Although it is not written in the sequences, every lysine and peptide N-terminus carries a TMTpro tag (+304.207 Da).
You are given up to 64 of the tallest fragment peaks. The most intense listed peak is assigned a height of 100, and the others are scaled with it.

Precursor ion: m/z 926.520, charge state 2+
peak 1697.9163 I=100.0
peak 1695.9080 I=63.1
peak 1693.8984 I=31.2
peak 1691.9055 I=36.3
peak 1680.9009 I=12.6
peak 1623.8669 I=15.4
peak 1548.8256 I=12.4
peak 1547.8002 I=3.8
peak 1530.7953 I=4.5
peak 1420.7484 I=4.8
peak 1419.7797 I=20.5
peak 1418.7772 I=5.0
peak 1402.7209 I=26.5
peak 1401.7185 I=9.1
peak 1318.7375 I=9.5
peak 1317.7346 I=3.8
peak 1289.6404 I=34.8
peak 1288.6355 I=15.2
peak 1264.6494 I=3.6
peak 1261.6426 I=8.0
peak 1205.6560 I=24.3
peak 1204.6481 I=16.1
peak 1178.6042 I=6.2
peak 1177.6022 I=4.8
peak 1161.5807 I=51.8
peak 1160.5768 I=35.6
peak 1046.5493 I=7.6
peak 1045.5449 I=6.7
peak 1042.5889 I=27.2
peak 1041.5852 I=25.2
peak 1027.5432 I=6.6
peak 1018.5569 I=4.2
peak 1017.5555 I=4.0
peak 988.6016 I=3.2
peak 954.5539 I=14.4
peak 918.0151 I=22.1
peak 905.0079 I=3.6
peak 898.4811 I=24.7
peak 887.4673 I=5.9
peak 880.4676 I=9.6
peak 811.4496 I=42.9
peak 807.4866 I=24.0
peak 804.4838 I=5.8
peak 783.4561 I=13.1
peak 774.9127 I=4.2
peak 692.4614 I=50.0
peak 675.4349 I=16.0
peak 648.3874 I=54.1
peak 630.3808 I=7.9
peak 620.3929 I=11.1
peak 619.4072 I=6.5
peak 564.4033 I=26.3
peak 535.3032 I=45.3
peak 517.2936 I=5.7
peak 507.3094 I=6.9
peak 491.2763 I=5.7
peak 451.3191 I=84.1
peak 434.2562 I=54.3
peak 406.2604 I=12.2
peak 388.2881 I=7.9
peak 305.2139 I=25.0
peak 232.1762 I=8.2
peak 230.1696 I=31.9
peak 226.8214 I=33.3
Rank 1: ETLYSFDQLK
Confidence: firm
Mods: only the fixed ones
Calculated monoisotopic mass: 1851.0275 Da
Intensity explained: 53%
Bonds covered: 9 of 9
Precursor neutral mass: 1851.025 Da
Fragment ions:
peak 1697.9163 I=100.0 "?"
peak 1695.9080 I=63.1 "?"
peak 1693.8984 I=31.2 "?"
peak 1691.9055 I=36.3 "?"
peak 1680.9009 I=12.6 "?"
peak 1623.8669 I=15.4 "?"
peak 1548.8256 I=12.4 "?"
peak 1547.8002 I=3.8 "?"
peak 1530.7953 I=4.5 "?"
peak 1420.7484 I=4.8 "?"
peak 1419.7797 I=20.5 "?"
peak 1418.7772 I=5.0 "y9"
peak 1402.7209 I=26.5 "?"
peak 1401.7185 I=9.1 "b9"
peak 1318.7375 I=9.5 "?"
peak 1317.7346 I=3.8 "y8"
peak 1289.6404 I=34.8 "?"
peak 1288.6355 I=15.2 "b8"
peak 1264.6494 I=3.6 "?"
peak 1261.6426 I=8.0 "?"
peak 1205.6560 I=24.3 "?"
peak 1204.6481 I=16.1 "y7"
peak 1178.6042 I=6.2 "?"
peak 1177.6022 I=4.8 "?"
peak 1161.5807 I=51.8 "?"
peak 1160.5768 I=35.6 "b7"
peak 1046.5493 I=7.6 "b6 isotope"
peak 1045.5449 I=6.7 "b6"
peak 1042.5889 I=27.2 "y6 isotope"
peak 1041.5852 I=25.2 "y6"
peak 1027.5432 I=6.6 "b6-H2O"
peak 1018.5569 I=4.2 "a6 isotope"
peak 1017.5555 I=4.0 "a6"
peak 988.6016 I=3.2 "?"
peak 954.5539 I=14.4 "y5"
peak 918.0151 I=22.1 "?"
peak 905.0079 I=3.6 "?"
peak 898.4811 I=24.7 "b5"
peak 887.4673 I=5.9 "?"
peak 880.4676 I=9.6 "b5-H2O"
peak 811.4496 I=42.9 "b4"
peak 807.4866 I=24.0 "y4"
peak 804.4838 I=5.8 "?"
peak 783.4561 I=13.1 "a4"
peak 774.9127 I=4.2 "?"
peak 692.4614 I=50.0 "y3"
peak 675.4349 I=16.0 "y3-NH3"
peak 648.3874 I=54.1 "b3"
peak 630.3808 I=7.9 "b3-H2O"
peak 620.3929 I=11.1 "a3"
peak 619.4072 I=6.5 "?"
peak 564.4033 I=26.3 "y2"
peak 535.3032 I=45.3 "b2"
peak 517.2936 I=5.7 "b2-H2O"
peak 507.3094 I=6.9 "a2"
peak 491.2763 I=5.7 "?"
peak 451.3191 I=84.1 "y1"
peak 434.2562 I=54.3 "b1"
peak 406.2604 I=12.2 "a1"
peak 388.2881 I=7.9 "?"
peak 305.2139 I=25.0 "tag ion"
peak 232.1762 I=8.2 "?"
peak 230.1696 I=31.9 "?"
peak 226.8214 I=33.3 "?"

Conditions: Proteins were proteolysed with trypsin. For these measurements the instrument was Orbitrap Fusion Lumos.